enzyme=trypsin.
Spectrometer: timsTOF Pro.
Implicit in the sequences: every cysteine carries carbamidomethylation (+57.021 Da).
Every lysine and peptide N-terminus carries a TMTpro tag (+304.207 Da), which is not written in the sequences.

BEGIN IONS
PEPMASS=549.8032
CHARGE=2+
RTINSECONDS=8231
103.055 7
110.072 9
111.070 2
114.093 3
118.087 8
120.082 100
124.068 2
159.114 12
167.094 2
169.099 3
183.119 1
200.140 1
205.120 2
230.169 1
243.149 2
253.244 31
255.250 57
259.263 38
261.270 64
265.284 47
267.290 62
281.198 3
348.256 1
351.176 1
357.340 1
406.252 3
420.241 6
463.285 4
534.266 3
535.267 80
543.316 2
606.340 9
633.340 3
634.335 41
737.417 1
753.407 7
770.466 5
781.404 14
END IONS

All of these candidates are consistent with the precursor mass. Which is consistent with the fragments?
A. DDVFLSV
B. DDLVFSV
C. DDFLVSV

Choose A, DDVFLSV.

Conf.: secure
Explained peaks: y1 at 118.087 | imm. F at 120.082 | y2 at 205.120 | b1 at 420.241 | b2 at 535.267 | a3 at 606.340 | b3 at 634.335 | a4 at 753.407 | b4 at 781.404